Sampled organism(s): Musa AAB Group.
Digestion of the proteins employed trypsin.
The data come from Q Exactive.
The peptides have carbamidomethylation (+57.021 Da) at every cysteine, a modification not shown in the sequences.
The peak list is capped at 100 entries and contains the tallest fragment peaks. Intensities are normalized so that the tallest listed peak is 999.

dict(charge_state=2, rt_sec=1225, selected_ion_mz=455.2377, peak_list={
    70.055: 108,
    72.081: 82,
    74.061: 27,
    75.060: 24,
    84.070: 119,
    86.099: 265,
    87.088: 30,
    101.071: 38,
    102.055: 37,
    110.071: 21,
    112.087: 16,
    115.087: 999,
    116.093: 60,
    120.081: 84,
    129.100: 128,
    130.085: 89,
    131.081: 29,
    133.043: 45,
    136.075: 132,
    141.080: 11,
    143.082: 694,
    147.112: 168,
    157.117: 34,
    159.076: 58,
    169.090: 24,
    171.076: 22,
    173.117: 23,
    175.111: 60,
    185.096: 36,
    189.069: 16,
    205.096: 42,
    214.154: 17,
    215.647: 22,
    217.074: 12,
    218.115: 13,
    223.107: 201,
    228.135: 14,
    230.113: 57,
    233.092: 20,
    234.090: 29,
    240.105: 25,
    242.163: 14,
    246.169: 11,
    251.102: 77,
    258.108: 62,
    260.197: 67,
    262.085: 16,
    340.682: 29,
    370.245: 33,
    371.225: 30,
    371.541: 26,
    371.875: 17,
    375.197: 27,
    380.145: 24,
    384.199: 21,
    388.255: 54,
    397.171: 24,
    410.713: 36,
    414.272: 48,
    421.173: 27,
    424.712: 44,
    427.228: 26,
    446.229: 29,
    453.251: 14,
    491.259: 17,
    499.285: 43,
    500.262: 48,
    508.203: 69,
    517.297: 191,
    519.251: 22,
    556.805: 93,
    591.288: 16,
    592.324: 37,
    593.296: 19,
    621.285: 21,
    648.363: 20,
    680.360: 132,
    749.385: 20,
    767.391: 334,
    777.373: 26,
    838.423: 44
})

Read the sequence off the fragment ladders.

With a charge of 2+, the precursor at m/z 455.2377 amounts to 908.461 Da as a neutral molecule.

From a start of water plus a proton (19.018), the y ions read from the C-terminal end:
y1 147.112: +128.094 = K
y2 260.197: +113.085 = L/I
y3 388.255: +128.058 = Q
y4 517.297: +129.042 = E
y5 680.360: +163.063 = Y
y6 767.391: +87.031 = S
y7 838.423: +71.032 = A
Taking the last y ion from MH+ leaves 71.05 = A

b ions: N-terminus first, starting mass one proton (1.007):
b2 143.082: +142.075 = maybe A + A
b3 230.113: +87.031 = S

AASYEQIK is the matched peptide, and its calculated mass is 908.460 Da. Telling L from I takes more than these masses.

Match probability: 99%
Interpreted peaks:
Imm-Q: 101.071
Imm-E: 102.055
a2: 115.087
y1-NH3: 130.085
internal AS-CO: 131.081
Imm-Y: 136.075
b2: 143.082
y1: 147.112
internal AS: 159.076
internal SY-CO: 223.107
b3: 230.113
internal SY-H2O: 233.092
internal SY: 251.102
internal EQ: 258.108
y2: 260.197
y5++: 340.682
y3-H2O: 370.245
y3-NH3: 371.225
y6-H2O++: 375.197
internal SYE: 380.145
y6++: 384.199
y3: 388.255
y7-H2O++: 410.713
internal YEQ: 421.173
precursor-H2O++: 446.229
y4-H2O: 499.285
internal SYEQ: 508.203
y4: 517.297
y5: 680.360
y6-H2O: 749.385
y6: 767.391
y7: 838.423